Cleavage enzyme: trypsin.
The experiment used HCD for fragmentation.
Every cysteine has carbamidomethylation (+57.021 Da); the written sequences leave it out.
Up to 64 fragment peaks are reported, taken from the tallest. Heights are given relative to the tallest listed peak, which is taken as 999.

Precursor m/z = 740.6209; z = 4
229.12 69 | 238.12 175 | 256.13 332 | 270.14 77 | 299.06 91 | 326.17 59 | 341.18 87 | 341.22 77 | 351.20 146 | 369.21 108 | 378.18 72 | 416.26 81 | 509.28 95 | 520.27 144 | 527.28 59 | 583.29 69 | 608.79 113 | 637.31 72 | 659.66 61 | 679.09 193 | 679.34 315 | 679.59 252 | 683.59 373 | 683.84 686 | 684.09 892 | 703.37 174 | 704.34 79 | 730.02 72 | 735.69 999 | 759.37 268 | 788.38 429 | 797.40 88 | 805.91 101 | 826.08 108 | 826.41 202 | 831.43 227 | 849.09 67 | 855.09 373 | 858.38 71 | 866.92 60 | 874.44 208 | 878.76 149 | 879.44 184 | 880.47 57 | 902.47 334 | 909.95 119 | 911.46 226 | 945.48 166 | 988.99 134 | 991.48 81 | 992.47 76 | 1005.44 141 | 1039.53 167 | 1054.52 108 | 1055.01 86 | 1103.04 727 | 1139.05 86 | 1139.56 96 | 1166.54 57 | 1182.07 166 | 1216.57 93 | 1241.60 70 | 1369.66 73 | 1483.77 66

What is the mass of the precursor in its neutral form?
Result 2958.454 Da; calc: (m/z − 1.00728) × 4.

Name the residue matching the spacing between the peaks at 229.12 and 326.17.
The gap amounts to 97.05; the matching residue is proline (P) at residue mass 97.05.

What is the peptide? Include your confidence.
  DLPASLSAPMSAAHQLQAMHAQSAELQR | high

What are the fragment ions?
229.12,b2
238.12,internal-PAS-18
256.13,internal-PAS
326.17,b3
369.21,internal-LPAS
416.26,y3
520.27,y9^2+
527.28,internal-PASLSA
583.29,y15^3+
659.66,y18^3+
683.59,y26^4+
683.84,y26^4+ 13C
684.09,y26^4+ 13C2
703.37,y6
735.69,y20^3+
759.37,y21^3+
788.38,y22^3+
797.40,y14-17^2+
805.91,y14^2+
826.08,y23^3+
826.41,y23^3+ 13C
831.43,y7
855.09,y24^3+
874.44,y15^2+
878.76,y25^3+
902.47,y8
909.95,y16^2+
945.48,y17^2+
988.99,y18^2+
1039.53,y9
1054.52,y19^2+
1103.04,y20^2+
1182.07,y22^2+
1241.60,y11
1369.66,y12